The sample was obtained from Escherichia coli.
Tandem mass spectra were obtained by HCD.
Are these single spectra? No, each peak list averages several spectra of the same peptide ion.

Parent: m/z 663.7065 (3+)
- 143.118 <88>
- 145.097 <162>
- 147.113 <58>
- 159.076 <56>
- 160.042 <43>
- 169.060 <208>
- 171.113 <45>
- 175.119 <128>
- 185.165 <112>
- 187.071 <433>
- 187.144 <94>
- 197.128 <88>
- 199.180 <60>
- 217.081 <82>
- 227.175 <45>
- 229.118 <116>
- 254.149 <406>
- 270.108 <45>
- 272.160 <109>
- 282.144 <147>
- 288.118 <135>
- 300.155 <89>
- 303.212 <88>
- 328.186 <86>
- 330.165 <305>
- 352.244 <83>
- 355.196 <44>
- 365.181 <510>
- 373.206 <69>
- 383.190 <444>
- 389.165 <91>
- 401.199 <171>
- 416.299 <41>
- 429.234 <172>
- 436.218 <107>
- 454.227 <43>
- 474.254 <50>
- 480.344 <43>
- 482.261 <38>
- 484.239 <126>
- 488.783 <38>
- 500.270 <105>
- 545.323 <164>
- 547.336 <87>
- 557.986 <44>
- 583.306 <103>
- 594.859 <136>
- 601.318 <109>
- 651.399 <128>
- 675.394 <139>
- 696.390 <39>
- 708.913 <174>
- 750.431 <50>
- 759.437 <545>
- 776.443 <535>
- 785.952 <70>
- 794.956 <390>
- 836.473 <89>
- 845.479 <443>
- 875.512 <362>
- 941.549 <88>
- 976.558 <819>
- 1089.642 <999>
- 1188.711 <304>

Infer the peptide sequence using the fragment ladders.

Converting the precursor at m/z 663.7065 (3+) to neutral mass gives 1988.098 Da.

y ladder as read from the C-terminus, with water plus a proton (19.018) as the base:
y1 147.113: +128.095 = K
y2 303.212: +156.099 = R
y3 416.299: +113.087 = L/I
y4 547.336: +131.037 = M
y5 675.394: +128.058 = Q
y6 776.443: +101.049 = T
y7 875.512: +99.069 = V
y8 976.558: +101.046 = T
y9 1089.642: +113.084 = L/I
y10 1188.711: +99.069 = V
How far from the last y ion to MH+? 800.39 = residues not identified by this step

We read the b series from the N-terminus, starting from a proton (1.007):
b? 187.071: +186.064 = a gap, perhaps W, or A + D, or E + G
b? 300.155: +113.084 = L/I
b? 401.199: +101.044 = T

Given the precursor mass, the b ion at 401.199 and the y ion at 1188.711 break bonds that are 400.20 apart: residues not identified by this step

These singly charged ions give only part of the sequence: [186.064 Da]LT[400.20 Da]VLTVTQMLRK. L stands for leucine or isoleucine, which have the same mass.

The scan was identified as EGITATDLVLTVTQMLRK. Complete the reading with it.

EG accounts for the 186.064 gap (calc. 186.064).
ATDL accounts for the 400.20 gap (calc. 400.196).
Total: 1988.098 Da calculated, 1988.098 Da from the precursor.

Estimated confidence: secure
Annotation: y_1+ = 147.113 | y_2+ = 303.212 | y_3+ = 416.299 | y_4+ = 547.336 | y_5+ = 675.394 | y_6+ = 776.443 | y_7+ = 875.512 | y_8+ = 976.558 | y_8++ = 488.783 | y_9+ = 1089.642 | y_9++ = 545.323 | y_10+ = 1188.711 | y_10++ = 594.859 | y_11++ = 651.399 | y_12++ = 708.913 | y_13++ = 759.437 | y_14++ = 794.956 | y_15++ = 845.479 | b_2+ = 187.071 | b_3+ = 300.155 | b_4+ = 401.199 | y_13-H2O++ = 750.431 | y_14-H2O++ = 785.952 | y_15-H2O++ = 836.473 | b_2-H2O+ = 169.060 | b_3-H2O+ = 282.144 | b_4-H2O+ = 383.190 | b_5-H2O+ = 454.227 | a_2+ = 159.076 | a_3+ = 272.160 | a_4+ = 373.206 | int(GI-CO) = 143.118 | int(GI) = 171.113 | int(TD) = 217.081 | int(DL) = 229.118 | int(ATD-H2O) = 270.108 | int(ATD) = 288.118 | int(DLV) = 328.186 | int(TDL) = 330.165 | int(TATD) = 389.165 | int(TDLV) = 429.234